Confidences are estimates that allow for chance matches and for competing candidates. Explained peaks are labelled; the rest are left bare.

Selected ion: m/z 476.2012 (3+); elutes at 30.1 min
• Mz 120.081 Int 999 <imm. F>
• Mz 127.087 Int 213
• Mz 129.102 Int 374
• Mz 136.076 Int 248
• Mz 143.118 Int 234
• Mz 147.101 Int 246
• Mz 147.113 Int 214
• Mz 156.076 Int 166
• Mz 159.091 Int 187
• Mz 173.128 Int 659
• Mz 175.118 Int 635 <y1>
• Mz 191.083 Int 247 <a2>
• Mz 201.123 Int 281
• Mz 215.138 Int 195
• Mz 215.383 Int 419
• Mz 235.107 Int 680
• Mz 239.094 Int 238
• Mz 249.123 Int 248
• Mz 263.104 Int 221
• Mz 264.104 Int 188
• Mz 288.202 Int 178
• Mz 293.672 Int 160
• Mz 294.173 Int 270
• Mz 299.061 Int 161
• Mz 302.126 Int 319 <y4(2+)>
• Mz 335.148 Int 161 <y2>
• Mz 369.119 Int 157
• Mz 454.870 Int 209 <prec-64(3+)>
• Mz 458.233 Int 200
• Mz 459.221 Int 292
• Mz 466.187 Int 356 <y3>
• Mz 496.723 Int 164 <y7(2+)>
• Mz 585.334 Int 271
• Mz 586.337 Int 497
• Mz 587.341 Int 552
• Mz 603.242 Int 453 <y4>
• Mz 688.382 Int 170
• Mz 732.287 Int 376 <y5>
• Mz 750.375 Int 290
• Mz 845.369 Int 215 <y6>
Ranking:
#1 M(+15.99)ADTFLEHMC(+57.02)R (confidence 99%)
Chemical formula: C58H91N17O19S3 | Theoretical neutral mass: 1425.5839 Da | Precursor mass error: -1.5 ppm | Protein: Pyruvate kinase PKM (Pkm, P52480) | Protein positions: 22-32 | Taxon: Mus musculus | Specificity: one end was not made by the enzyme | Order not fixed by the main ion series: M1-T4

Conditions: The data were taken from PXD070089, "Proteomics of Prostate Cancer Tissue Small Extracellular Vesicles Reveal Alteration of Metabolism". The sample analysed here came from Mus musculus. Recorded for this sample: material: prostate tissue small extracellular vesicles; extract: ultracentrifugation with iodixanol density cushion. The peptides result from digestion with trypsin. Which instrument and fragmentation? Q Exactive HF and HCD.